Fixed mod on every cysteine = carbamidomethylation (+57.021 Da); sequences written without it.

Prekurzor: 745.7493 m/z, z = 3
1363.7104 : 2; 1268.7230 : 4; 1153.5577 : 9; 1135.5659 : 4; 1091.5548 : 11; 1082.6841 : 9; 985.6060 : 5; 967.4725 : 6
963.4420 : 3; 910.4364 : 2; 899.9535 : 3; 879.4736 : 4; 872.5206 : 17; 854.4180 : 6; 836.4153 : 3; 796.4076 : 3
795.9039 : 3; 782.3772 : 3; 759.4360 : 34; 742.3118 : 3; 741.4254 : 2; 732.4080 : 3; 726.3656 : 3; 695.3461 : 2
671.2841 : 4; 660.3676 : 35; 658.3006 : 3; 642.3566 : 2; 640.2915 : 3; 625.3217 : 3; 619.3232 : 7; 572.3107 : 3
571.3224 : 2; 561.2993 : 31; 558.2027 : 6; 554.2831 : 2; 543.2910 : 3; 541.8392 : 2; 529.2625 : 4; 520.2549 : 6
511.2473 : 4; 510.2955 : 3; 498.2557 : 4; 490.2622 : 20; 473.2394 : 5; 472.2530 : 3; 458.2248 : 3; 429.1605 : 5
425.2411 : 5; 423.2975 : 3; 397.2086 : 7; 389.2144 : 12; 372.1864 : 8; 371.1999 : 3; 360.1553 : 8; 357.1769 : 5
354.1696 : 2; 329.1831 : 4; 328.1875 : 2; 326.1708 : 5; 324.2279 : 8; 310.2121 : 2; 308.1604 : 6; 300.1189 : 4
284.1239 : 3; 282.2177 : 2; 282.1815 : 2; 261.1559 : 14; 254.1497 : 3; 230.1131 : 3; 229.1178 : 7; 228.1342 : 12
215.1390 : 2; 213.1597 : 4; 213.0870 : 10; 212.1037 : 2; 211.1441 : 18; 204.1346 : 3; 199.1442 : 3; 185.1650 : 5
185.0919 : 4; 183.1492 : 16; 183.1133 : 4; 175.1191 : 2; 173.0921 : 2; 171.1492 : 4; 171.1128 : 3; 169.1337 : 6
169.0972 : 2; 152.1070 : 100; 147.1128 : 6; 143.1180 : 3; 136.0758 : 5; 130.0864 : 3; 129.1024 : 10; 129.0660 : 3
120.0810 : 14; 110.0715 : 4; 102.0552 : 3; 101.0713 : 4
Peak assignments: 147.1128 (y1 +K) | 204.1346 (y2 +G) | 261.1559 (y3 +G) | 389.2144 (y4 +Q) | 490.2622 (y5 +T) | 561.2993 (y6 +A) | 660.3676 (y7 +V) | 759.4360 (y8 +V) | 872.5206 (y9 +I) | 985.6060 (y10 +L) | 1268.7230 (y13 +DAP) | 129.0660 (b2 +GA) | 228.1342 (b3 +V) | 357.1769 (b4 +E) | 458.2248 (b5 +T) | 529.2625 (b6 +A) | 658.3006 (b7 +E) | 854.4180 (b8 +K[+68.0262]) | 1363.7104 (b13) | 129.1024 (y1-H2O) | 130.0864 (y1-NH3) | 372.1864 (y4-NH3) | 472.2530 (y5-H2O) | 473.2394 (y5-NH3) | 543.2910 (y6-H2O) | 642.3566 (y7-H2O) | 741.4254 (y8-H2O) | 511.2473 (b6-H2O) | 640.2915 (b7-H2O) | 836.4153 (b8-H2O) | 1135.5659 (b11-H2O) | 101.0713 (a2) | 329.1831 (a4) | 143.1180 (int AV-CO) | 169.0972 (int AP) | 171.1128 (int AV) | 171.1492 (int VV-CO) | 173.0921 (int TA) | 183.1492 (int PL-CO) | 185.1650 (int IV-CO) | 199.1442 (int VV) | 211.1441 (int PL) | 212.1037 (int TQ-H2O) | 213.1597 (int IV) | 229.1178 (int VE) | 230.1131 (int TQ) | 282.1815 (int APL) | 282.2177 (int K[+68.0262]L-CO) | 284.1239 (int DAP) | 308.1604 (int EK[+68.0262]-H2O) | 310.2121 (int K[+68.0262]L) | 324.2279 (int PLI) | 326.1708 (int EK[+68.0262]) | 397.2086 (int AEK[+68.0262]) | 423.2975 (int PLIV) | 425.2411 (int K[+68.0262]LD) | 498.2557 (int TAEK[+68.0262]) | 510.2955 (int AEK[+68.0262]L) | 554.2831 (int EK[+68.0262]LD) | 102.0552 (immonium E)
Peptide: GAVETAEK[+68.0262]LDAPLIVVATQGGK, probability 0.99
PTMs: crotonylation on K8
Molecular formula: C99H167N25O33
Calculated mass: 2234.2158 Da
Intensity explained: 59%
Bond coverage: 18 of 21
From protein: Pyruvate kinase I (pykF, P0AD62)
Residues: 361-382
Protein's organism: Escherichia coli
Residues the ladder does not order: G1-A2, D10-P12

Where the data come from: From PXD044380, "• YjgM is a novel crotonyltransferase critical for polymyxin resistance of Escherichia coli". The biological material was derived from Escherichia coli. Conditions of this sample: material: whole-cell protein; genotype: wild type; extract: crotonyl-lysine peptide enrichment. The protease used was trypsin. MS2 spectra: HCD, acquired on Q Exactive.